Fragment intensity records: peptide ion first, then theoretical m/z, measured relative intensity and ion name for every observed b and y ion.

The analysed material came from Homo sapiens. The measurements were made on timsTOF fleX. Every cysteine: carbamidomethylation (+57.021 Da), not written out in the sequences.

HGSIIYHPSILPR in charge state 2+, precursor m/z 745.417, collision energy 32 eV
MZ = 282.120; int = 0.94; ion = b3
MZ = 385.256; int = 0.39; ion = y3
MZ = 395.204; int = 1.00; ion = b4
MZ = 508.288; int = 0.41; ion = b5
MZ = 585.372; int = 0.36; ion = y5
MZ = 671.351; int = 0.28; ion = b6
MZ = 682.425; int = 0.76; ion = y6
MZ = 808.410; int = 0.59; ion = b7
MZ = 819.484; int = 0.26; ion = y7
MZ = 982.547; int = 0.52; ion = y8
MZ = 1095.631; int = 0.59; ion = y9
MZ = 1105.579; int = 0.44; ion = b10
MZ = 1352.769; int = 0.09; ion = y12

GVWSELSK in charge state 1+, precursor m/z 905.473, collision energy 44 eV
MZ = 347.229; int = 1.00; ion = y3
MZ = 559.251; int = 0.31; ion = b5
MZ = 563.304; int = 0.23; ion = y5
MZ = 672.335; int = 0.92; ion = b6
MZ = 749.383; int = 0.58; ion = y6
MZ = 759.367; int = 0.71; ion = b7

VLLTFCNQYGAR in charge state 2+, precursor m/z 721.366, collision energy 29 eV
MZ = 326.244; int = 0.25; ion = b3
MZ = 427.292; int = 0.24; ion = b4
MZ = 594.299; int = 0.55; ion = y5
MZ = 708.342; int = 0.69; ion = y6
MZ = 868.373; int = 0.67; ion = y7
MZ = 1116.489; int = 1.00; ion = y9
MZ = 1229.573; int = 0.28; ion = y10
MZ = 1342.657; int = 0.65; ion = y11

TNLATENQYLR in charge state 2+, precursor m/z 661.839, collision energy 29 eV
MZ = 216.098; int = 1.00; ion = b2
MZ = 329.182; int = 0.32; ion = b3
MZ = 501.267; int = 1.00; ion = b5
MZ = 579.325; int = 0.90; ion = y4
MZ = 693.368; int = 0.78; ion = y5
MZ = 822.410; int = 0.67; ion = y6
MZ = 872.411; int = 0.35; ion = b8
MZ = 923.458; int = 0.17; ion = y7
MZ = 994.495; int = 0.94; ion = y8
MZ = 1107.579; int = 0.60; ion = y9

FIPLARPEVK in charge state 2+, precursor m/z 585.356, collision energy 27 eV
MZ = 261.160; int = 0.53; ion = b2
MZ = 542.334; int = 0.36; ion = b5
MZ = 628.378; int = 0.27; ion = y5
MZ = 698.435; int = 0.41; ion = b6
MZ = 699.415; int = 0.23; ion = y6
MZ = 795.488; int = 0.20; ion = b7
MZ = 812.499; int = 0.36; ion = y7
MZ = 909.552; int = 1.00; ion = y8
MZ = 924.530; int = 0.56; ion = b8

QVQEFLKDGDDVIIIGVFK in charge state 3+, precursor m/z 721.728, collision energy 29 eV
MZ = 294.181; int = 0.78; ion = y2
MZ = 393.250; int = 0.57; ion = y3
MZ = 395.265; int = 0.68; ion = y7²⁺
MZ = 444.799; int = 0.89; ion = y8²⁺
MZ = 450.271; int = 0.30; ion = y4
MZ = 494.759; int = 0.52; ion = b8²⁺
MZ = 523.269; int = 0.70; ion = b9²⁺
MZ = 563.355; int = 0.52; ion = y5
MZ = 632.304; int = 0.30; ion = b5
MZ = 638.296; int = 0.54; ion = b11²⁺
MZ = 676.439; int = 0.70; ion = y6
MZ = 687.830; int = 1.00; ion = b12²⁺
MZ = 709.898; int = 0.30; ion = y13²⁺
MZ = 745.388; int = 0.29; ion = b6
MZ = 766.440; int = 0.64; ion = y14²⁺
MZ = 789.523; int = 0.35; ion = y7
MZ = 839.974; int = 0.91; ion = y15²⁺
MZ = 888.592; int = 0.61; ion = y8
MZ = 904.496; int = 0.75; ion = y16²⁺
MZ = 968.525; int = 0.94; ion = y17²⁺
MZ = 1003.619; int = 0.53; ion = y9
MZ = 1374.654; int = 0.17; ion = b12

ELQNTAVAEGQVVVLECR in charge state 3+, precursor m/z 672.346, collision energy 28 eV
MZ = 388.210; int = 0.30; ion = y6²⁺
MZ = 437.744; int = 0.33; ion = y7²⁺
MZ = 464.192; int = 0.19; ion = y3
MZ = 485.235; int = 0.18; ion = b4
MZ = 530.284; int = 0.49; ion = y9²⁺
MZ = 577.276; int = 0.18; ion = y4
MZ = 586.283; int = 0.31; ion = b5
MZ = 594.806; int = 0.27; ion = y10²⁺
MZ = 630.324; int = 0.29; ion = y11²⁺
MZ = 676.345; int = 1.00; ion = y5
MZ = 715.377; int = 0.03; ion = y13²⁺
MZ = 756.389; int = 0.25; ion = b7
MZ = 775.413; int = 0.56; ion = y6
MZ = 827.426; int = 0.28; ion = b8
MZ = 874.482; int = 0.30; ion = y7
MZ = 956.468; int = 0.24; ion = b9
MZ = 1002.540; int = 0.04; ion = y8
MZ = 1013.490; int = 0.17; ion = b10
MZ = 1059.562; int = 0.31; ion = y9
MZ = 1141.548; int = 0.21; ion = b11
MZ = 1188.604; int = 0.05; ion = y10
MZ = 1240.617; int = 0.04; ion = b12

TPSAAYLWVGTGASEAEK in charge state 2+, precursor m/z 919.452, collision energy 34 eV
MZ = 347.193; int = 0.45; ion = y3
MZ = 357.177; int = 0.71; ion = b4
MZ = 428.214; int = 1.00; ion = b5
MZ = 476.235; int = 0.36; ion = y4
MZ = 563.267; int = 0.63; ion = y5
MZ = 591.277; int = 0.91; ion = b6
MZ = 634.304; int = 0.37; ion = y6
MZ = 691.326; int = 0.45; ion = y7
MZ = 704.361; int = 0.61; ion = b7
MZ = 792.373; int = 0.39; ion = y8
MZ = 849.395; int = 0.42; ion = y9
MZ = 890.441; int = 0.55; ion = b8
MZ = 948.463; int = 0.92; ion = y10
MZ = 989.509; int = 0.64; ion = b9
MZ = 1046.531; int = 0.53; ion = b10
MZ = 1134.543; int = 0.51; ion = y11
MZ = 1204.600; int = 0.32; ion = b12
MZ = 1247.627; int = 0.23; ion = y12
MZ = 1410.690; int = 0.44; ion = y13
MZ = 1481.727; int = 0.08; ion = y14
MZ = 1552.764; int = 0.41; ion = y15